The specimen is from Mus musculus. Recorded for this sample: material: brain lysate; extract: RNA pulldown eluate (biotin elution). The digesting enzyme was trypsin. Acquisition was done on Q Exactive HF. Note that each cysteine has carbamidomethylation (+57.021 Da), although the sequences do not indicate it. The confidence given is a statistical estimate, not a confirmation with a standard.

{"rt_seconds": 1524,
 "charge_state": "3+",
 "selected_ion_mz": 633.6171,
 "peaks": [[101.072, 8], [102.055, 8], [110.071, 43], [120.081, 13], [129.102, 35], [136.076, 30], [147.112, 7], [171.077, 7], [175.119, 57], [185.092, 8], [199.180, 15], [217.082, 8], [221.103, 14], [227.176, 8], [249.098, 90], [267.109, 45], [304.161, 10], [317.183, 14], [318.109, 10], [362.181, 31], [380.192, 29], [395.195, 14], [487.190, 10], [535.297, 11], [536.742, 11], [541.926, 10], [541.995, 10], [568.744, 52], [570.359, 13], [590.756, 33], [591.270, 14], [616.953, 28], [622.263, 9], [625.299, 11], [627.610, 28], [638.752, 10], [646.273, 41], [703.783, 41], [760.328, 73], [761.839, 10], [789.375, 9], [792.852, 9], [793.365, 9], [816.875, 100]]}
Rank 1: EHLLDEEEDEEEARR (fairly high, 90%)
Modifications: none
Precursor mass error: +0.3 ppm
Matched intensity: 60%
From protein: WD repeat-containing protein 7 (Wdr7, Q920I9)
Position in protein: 756-770
Species: Mus musculus
Order not fixed by the main ion series: E1-H2, E6-D9, E10-R14
Explained peaks: 816.875 y13^2, 249.098 b2-18, 760.328 y12^2, 175.119 y1, 267.109 b2, 110.071 imm H, 703.783 y11^2, 646.273 y10^2, 362.181 b3-18, 380.192 b3, 627.610 precursor-18^3, 199.180 LL-28 internal, 395.195 y6^2, 789.375 y6, 227.176 LL internal, 102.055 a1